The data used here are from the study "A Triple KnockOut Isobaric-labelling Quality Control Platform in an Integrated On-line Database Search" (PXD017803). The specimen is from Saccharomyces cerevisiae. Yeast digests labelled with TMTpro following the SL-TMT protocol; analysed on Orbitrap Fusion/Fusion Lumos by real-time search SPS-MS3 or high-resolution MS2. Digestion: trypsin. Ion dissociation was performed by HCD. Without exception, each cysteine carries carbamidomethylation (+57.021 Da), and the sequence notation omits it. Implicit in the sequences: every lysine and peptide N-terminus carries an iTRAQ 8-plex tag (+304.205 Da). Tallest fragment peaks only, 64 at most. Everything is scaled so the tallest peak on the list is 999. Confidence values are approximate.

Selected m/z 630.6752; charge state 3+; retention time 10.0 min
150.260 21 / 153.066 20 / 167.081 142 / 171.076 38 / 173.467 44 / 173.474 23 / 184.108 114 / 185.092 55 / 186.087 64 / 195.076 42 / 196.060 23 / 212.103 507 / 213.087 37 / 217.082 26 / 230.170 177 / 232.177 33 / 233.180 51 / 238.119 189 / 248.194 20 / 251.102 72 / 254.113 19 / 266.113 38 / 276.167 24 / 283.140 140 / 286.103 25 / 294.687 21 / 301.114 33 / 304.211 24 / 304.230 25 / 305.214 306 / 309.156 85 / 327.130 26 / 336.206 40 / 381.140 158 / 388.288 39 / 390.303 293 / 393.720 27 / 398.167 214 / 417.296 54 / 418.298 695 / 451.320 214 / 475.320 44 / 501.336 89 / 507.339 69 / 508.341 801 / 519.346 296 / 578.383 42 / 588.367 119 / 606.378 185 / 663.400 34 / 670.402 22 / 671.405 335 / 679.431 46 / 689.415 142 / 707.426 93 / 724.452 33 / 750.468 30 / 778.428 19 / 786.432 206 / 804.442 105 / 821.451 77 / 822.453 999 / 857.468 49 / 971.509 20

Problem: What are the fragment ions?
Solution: 451.320 y1 +K | 508.341 y2 +G | 671.405 y3 +Y | 336.206 y3²⁺ | 786.432 y4 +D | 393.720 y4²⁺ | 857.468 y5 +A | 971.509 y6 +N | 418.298 b1 +I | 519.346 b2 +T | 606.378 b3 +S | 707.426 b4 +T | 822.453 b5 +D | 501.336 b2-H2O | 588.367 b3-H2O | 689.415 b4-H2O | 804.442 b5-H2O | 390.303 a1 | 578.383 a3 | 679.431 a4 | 184.108 int. PN-CO | 185.092 int. DP-CO | 186.087 int. NA | 212.103 int. PN | 213.087 int. DP | 217.082 int. TD | 283.140 int. PNA | 301.114 int. NAD | 327.130 int. DPN | 398.167 int. DPNA | 305.214 whole tag

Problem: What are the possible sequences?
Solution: ITSTDPNADYGK, probability 99%

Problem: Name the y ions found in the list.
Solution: y1, y2, y3, y4, y5 and y6.

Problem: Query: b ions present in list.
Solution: b1, b2, b3, b4 and b5.

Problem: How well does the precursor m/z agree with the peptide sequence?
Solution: Calculated m/z 630.6737 implies an error of +2.4 ppm.